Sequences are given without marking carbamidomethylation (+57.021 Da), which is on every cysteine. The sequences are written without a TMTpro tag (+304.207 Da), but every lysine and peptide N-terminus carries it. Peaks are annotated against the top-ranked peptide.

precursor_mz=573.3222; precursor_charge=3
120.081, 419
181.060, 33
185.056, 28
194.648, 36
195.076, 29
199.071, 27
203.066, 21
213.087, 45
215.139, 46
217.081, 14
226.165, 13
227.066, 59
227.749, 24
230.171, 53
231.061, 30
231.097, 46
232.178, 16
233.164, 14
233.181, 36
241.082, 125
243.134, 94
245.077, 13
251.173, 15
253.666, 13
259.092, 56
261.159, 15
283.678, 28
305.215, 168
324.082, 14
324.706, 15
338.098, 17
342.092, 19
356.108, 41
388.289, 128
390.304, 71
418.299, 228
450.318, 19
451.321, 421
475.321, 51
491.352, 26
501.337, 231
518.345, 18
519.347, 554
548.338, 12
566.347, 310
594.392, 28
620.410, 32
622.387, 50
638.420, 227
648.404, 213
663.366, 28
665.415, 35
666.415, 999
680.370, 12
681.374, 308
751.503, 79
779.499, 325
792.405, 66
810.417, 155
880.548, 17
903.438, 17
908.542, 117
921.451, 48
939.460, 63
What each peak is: y1 = 451.321 | y1++ = 226.165 | y2 = 566.347 | y2++ = 283.678 | y3 = 681.374 | y4 = 810.417 | y5 = 939.460 | b1 = 418.299 | b2 = 519.347 | b3 = 666.415 | b4 = 779.499 | b5 = 908.542 | y2-H2O = 548.338 | y3-H2O = 663.366 | y4-H2O = 792.405 | y5-H2O = 921.451 | b2-H2O = 501.337 | b3-H2O = 648.404 | a1 = 390.304 | a2 = 491.352 | a3 = 638.420 | a4 = 751.503 | a5 = 880.548 | int(DD-CO) = 203.066 | int(LE-CO) = 215.139 | int(ED-CO) = 217.081 | int(ED-H2O) = 227.066 | int(DD) = 231.061 | int(EE-CO) = 231.097 | int(FL-CO) = 233.164 | int(EE-H2O) = 241.082 | int(LE) = 243.134 | int(ED) = 245.077 | int(EE) = 259.092 | int(FL) = 261.159 | imm F = 120.081 | tag ion = 305.215
Putative peptide: LTFLEEDDK
Probability correct: 99%
PTMs: only the fixed ones | Elemental formula: C65[13C]14H126N12[15N]4O25 | Calculated monoisotopic mass: 1716.9431 Da | Bond coverage: 8 of 8 | Precursor neutral mass: 1716.945 Da

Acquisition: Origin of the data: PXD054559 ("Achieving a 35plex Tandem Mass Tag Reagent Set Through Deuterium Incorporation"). The biological source of the sample is Homo sapiens. Conditions of this sample: material: cells. Digestion of the proteins employed trypsin. Fragmentation by HCD.